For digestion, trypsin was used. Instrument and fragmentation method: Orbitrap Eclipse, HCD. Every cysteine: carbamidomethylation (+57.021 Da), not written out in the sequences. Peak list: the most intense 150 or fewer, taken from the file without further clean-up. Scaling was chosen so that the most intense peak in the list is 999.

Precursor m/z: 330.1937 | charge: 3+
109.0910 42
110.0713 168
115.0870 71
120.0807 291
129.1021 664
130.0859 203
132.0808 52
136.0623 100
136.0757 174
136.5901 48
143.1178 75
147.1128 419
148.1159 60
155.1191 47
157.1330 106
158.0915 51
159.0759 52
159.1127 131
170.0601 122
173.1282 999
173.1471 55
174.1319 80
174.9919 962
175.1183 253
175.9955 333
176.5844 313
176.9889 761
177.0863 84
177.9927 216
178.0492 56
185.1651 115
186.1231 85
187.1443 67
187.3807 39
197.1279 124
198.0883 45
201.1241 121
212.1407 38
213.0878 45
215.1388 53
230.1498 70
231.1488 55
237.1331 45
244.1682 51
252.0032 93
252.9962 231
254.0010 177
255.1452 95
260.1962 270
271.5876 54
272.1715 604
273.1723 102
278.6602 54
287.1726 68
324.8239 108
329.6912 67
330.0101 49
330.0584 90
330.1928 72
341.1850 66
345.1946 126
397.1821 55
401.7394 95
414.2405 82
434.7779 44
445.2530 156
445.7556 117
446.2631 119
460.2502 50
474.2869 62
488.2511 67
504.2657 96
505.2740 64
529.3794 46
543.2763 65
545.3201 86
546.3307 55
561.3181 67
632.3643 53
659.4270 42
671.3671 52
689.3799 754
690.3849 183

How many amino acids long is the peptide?
The peptide has 9 residues.

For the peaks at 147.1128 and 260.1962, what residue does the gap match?
Between the peaks lies a gap of 113.0834, matching leucine or isoleucine (L/I), for which the residue mass is 113.0841.

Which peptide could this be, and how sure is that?
VSIGKDELK
Conf.: high
Close rivals: none found

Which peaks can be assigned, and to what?
129.1021 is y1-H2O, 130.0859 is y1-NH3, 147.1128 is y1, 148.1159 is y1 isotope, 159.1127 is a2, 260.1962 is y2, 330.1928 is parent 3+, 345.1946 is y6 2+, 401.7394 is y7 2+, 445.2530 is y8 2+, 445.7556 is y8 2+ isotope, 504.2657 is y4, 505.2740 is y4 isotope, 632.3643 is y5, 671.3671 is y6-H2O, 689.3799 is y6, 690.3849 is y6 isotope

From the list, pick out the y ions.
y1, y2, y4, y5, y6, y7 and y8.

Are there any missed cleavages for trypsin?
The chain stayed uncut after K5, which makes 1.

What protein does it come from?
Negative elongation factor complex member C/D, Th1l (A0A8C2MF80), residues 396 to 404; the same sequence is also encoded elsewhere (other genes: 2).

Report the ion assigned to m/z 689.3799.
You are looking at y6 at m/z 689.3799, which corresponds to the last 6 residues (GKDELK), charge 1+.